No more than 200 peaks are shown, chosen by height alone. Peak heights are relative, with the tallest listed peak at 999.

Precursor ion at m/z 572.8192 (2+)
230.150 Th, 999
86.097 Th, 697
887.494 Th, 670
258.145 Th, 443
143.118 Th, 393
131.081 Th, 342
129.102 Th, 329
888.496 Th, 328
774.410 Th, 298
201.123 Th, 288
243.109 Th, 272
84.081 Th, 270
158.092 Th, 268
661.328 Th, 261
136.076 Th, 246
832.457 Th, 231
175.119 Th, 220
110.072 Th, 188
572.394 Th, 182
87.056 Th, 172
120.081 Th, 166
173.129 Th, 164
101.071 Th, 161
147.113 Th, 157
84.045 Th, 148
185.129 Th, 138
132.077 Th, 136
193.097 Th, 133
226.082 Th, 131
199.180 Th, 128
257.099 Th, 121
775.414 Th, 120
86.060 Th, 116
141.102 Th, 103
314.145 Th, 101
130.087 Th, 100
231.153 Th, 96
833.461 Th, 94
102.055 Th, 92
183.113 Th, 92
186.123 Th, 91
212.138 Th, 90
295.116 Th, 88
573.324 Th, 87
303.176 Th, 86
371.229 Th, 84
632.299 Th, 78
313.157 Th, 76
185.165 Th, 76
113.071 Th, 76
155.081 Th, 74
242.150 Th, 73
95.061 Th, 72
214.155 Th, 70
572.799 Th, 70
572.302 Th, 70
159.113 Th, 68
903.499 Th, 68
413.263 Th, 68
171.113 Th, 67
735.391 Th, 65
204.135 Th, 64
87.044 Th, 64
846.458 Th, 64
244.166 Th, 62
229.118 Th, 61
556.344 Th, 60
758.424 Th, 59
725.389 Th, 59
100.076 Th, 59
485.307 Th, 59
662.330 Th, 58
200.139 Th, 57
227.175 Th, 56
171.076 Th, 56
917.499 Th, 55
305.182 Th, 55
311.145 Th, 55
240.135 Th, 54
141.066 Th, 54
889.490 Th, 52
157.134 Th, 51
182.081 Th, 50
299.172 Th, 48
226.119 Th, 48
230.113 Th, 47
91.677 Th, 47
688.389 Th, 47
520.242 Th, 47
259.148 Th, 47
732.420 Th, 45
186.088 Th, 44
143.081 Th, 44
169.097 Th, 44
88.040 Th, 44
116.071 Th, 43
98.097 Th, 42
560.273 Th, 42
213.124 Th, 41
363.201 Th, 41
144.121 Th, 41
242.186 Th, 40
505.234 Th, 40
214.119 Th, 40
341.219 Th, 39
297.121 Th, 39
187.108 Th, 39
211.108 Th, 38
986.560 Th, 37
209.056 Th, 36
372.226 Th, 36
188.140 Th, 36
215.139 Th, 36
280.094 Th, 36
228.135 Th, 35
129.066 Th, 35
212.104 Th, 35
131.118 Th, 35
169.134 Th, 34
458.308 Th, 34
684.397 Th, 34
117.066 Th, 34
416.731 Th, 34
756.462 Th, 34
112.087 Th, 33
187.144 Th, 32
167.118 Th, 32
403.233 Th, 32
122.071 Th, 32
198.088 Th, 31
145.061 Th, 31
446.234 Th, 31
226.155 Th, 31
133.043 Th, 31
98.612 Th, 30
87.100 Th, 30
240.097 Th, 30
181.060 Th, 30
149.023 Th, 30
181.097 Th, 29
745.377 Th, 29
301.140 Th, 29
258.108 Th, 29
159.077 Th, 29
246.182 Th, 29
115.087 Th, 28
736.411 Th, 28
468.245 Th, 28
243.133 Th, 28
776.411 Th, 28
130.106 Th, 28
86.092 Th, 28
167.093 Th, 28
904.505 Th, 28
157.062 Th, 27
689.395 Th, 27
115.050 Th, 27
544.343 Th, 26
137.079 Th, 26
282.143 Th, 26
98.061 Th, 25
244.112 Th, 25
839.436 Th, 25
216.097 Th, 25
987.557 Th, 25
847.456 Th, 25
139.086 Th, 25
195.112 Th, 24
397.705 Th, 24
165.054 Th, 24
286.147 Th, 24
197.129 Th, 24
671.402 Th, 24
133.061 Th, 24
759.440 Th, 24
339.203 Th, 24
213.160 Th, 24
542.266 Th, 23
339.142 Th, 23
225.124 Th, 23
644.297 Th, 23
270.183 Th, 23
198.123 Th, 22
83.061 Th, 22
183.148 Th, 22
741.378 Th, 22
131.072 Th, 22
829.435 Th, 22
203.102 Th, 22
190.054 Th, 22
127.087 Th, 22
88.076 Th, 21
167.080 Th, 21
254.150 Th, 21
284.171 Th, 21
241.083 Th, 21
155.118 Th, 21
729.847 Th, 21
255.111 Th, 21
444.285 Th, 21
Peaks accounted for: 84.045 E-H2O immonium, 86.097 L/I immonium, 87.100 L/I immonium isotope, 101.071 Q immonium, 102.055 E immonium, 112.087 R-NH3 immonium, 131.081 a1, 158.092 y1-NH3, 159.077 b1, 175.119 y1, 230.150 a2, 231.153 a2 isotope, 240.135 b2-H2O, 258.145 b2, 259.148 b2 isotope, 286.147 y2-NH3, 303.176 y2, 371.229 b3, 542.266 y4-H2O, 560.273 y4, 644.297 y5-NH3, 661.328 y5, 662.330 y5 isotope, 774.410 y6, 775.414 y6 isotope, 776.411 y6 2nd isotope, 887.494 y7, 888.496 y7 isotope, 986.560 y8, 987.557 y8 isotope
Peptide call: (cam)-TVIITQEQR
Conf.: 0.70
Other candidates: none of these (0.30)
Precursor neutral mass: 1143.624 Da

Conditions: Conditions of this sample: material: liver. Proteins were digested with trypsin. The experiment used HCD for fragmentation.